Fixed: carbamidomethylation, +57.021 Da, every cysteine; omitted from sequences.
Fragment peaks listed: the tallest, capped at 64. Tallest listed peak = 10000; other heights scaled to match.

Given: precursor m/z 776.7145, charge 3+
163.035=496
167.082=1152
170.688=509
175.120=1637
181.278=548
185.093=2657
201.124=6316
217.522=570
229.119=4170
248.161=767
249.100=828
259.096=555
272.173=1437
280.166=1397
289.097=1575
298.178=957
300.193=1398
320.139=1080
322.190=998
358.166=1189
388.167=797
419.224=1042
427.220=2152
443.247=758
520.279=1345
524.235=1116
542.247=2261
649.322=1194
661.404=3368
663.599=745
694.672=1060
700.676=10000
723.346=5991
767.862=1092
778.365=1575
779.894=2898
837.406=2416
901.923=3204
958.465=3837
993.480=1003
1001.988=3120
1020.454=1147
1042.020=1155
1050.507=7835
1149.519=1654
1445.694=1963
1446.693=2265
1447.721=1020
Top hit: VEPSLEDLPAKENQEETGNTK
Confidence in the match: firm
Modified residues: none; Error: +3.8 ppm; Share of listed intensity explained: 74%; Bond coverage: 14 of 20
Peak assignments:
| m/z | ion |
|---|---|
| 248.161 | y2 |
| 419.224 | y4 |
| 520.279 | y5 |
| 649.322 | y6 |
| 778.365 | y7 |
| 1020.454 | y9 |
| 1149.519 | y10 |
| 1445.694 | y13 |
| 723.346 | y13++ |
| 779.894 | y14++ |
| 837.406 | y15++ |
| 901.923 | y16++ |
| 958.465 | y17++ |
| 1001.988 | y18++ |
| 1050.507 | y19++ |
| 700.676 | y19+++ |
| 229.119 | b2 |
| 993.480 | y18-NH3++ |
| 201.124 | a2 |
| 298.178 | a3 |
| 167.082 | internal PS-H2O |
| 185.093 | internal PS |
| 427.220 | internal EPSL |
| 542.247 | internal PSLED |
| 1446.693 | y13 isotope |

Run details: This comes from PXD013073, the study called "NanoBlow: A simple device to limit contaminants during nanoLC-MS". The sample originates from Mus musculus. Experimental condition: material: brain tryptic digest; dose: 100 ng peptide injected. For digestion, trypsin was used. Fragmentation: HCD; instrument: Q Exactive.